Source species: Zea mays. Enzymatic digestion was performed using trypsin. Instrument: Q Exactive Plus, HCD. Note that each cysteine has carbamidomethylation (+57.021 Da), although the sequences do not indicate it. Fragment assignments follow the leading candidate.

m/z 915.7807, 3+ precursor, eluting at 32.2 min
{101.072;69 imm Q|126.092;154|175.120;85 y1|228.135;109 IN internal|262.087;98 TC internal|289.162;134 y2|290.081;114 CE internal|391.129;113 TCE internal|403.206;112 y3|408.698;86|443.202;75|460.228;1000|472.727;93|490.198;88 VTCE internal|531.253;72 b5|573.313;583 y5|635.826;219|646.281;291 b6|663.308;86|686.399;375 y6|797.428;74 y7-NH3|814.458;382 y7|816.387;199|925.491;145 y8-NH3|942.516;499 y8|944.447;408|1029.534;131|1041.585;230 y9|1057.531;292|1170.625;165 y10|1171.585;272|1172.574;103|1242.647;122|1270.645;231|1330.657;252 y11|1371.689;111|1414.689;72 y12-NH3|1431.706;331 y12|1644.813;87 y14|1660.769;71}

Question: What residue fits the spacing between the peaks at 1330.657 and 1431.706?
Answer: The peaks are 101.049 apart, matching threonine (T) with residue mass 101.048.

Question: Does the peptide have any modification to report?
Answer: Yes. Modification(s): malonylation on K7.

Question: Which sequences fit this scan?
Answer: SRDTADK[+86.0004]QINVTCEVQQLLGNNR
Certainty: almost certain, 99%
Competing matches: n/a

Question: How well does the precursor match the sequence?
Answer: The calculated m/z is 915.7789, so the error is +2.0 ppm.

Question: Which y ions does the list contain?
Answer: y1, y2, y3, y5, y6, y7, y8, y9, y10, y11, y12 and y14.

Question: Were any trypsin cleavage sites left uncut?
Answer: It contains 1, located after R2.

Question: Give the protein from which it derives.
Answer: ATP synthase subunit beta, chloroplastic (atpB, P00827), residues 51 to 73; number of other genes with the same peptide: 4.